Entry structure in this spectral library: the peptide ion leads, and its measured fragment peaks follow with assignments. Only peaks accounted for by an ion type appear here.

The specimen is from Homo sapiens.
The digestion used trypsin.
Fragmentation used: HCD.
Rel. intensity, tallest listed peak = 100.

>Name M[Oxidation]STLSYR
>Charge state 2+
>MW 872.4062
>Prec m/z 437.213
	136.077 8 = Imm-Y
	158.093 3 = y1-NH3
	171.077 8 = b2-CH4SO
	175.120 25 = y1
	201.124 7 = internal LS
	207.081 28 = a2
	217.064 5 = b2-H2O
	235.076 25 = b2
	269.654 4 = y4²⁺
	311.171 6 = y5-H2O²⁺
	321.157 4 = y2-NH3
	338.183 18 = y2
	354.689 14 = y6-H2O²⁺
	405.214 23 = precursor-CH4SO²⁺
	408.188 7 = y3-NH3
	425.216 100 = y3
	428.206 7 = precursor-H2O²⁺
	428.700 4 = precursor-NH3²⁺
	538.300 67 = y4
	621.339 15 = y5-H2O
	639.349 85 = y5
	726.381 48 = y6
Probability correct: 99%

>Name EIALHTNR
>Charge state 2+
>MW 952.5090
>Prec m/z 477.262
	110.069 18 = Imm-H
	157.132 7 = internal IA-CO
	175.117 26 = y1
	185.126 4 = internal IA
	215.139 87 = a2
	223.155 5 = internal LH-CO
	225.123 6 = b2-H2O
	239.114 6 = internal HT
	243.133 26 = b2
	251.150 7 = internal LH
	255.132 11 = y4-H2O²⁺
	264.137 47 = y4²⁺
	272.134 3 = y2-NH3
	289.161 9 = y2
	296.160 12 = b3-H2O
	311.674 5 = y5-H2O²⁺
	314.170 13 = b3
	320.679 20 = y5²⁺
	322.187 8 = internal ALH
	356.198 23 = y6²⁺
	373.183 4 = y3-NH3
	390.209 46 = y3
	412.741 5 = y7²⁺
	468.256 18 = precursor-H2O²⁺
	509.255 6 = y4-H2O
	510.239 12 = y4-NH3
	527.268 84 = y4
	640.351 40 = y5
	694.362 9 = y6-NH3
	711.388 100 = y6
	824.468 5 = y7
Probability correct: 99%

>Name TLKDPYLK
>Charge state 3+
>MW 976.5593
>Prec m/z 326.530
	129.103 100 = y1-H2O
	130.087 22 = y1-NH3
	136.077 55 = Imm-Y
	147.114 50 = y1
	187.146 99 = a2
	197.130 3 = b2-H2O
	213.089 3 = internal DP
	215.141 14 = b2
	220.630 16 = b4-H2O²⁺
	229.636 26 = b4²⁺
	233.130 8 = internal PY-CO
	242.188 22 = y2-H2O
	243.172 2 = y2-NH3
	244.131 12 = internal KD
	260.199 65 = y2
	260.662 33 = y4²⁺
	261.125 12 = internal PY
	278.162 4 = b5²⁺
	320.526 20 = precursor-H2O³⁺
	341.184 4 = internal KDP
	343.237 3 = b3
	357.216 22 = internal LKD
	373.711 39 = y6-NH3²⁺
	376.155 7 = internal DPY
	382.224 93 = y6²⁺
	423.264 29 = y3
	429.761 3 = y7-H2O²⁺
	430.258 3 = y7-NH3²⁺
	438.767 76 = y7²⁺
	440.253 18 = b4-H2O
	458.265 35 = b4
	489.237 4 = internal DPYL
	504.249 4 = internal KDPY
	520.318 86 = y4
	537.308 8 = b5-H2O
	555.318 17 = b5
	617.332 10 = y5-H2O
	635.345 48 = y5
	718.383 4 = b6
	763.439 12 = y6
Probability correct: 99%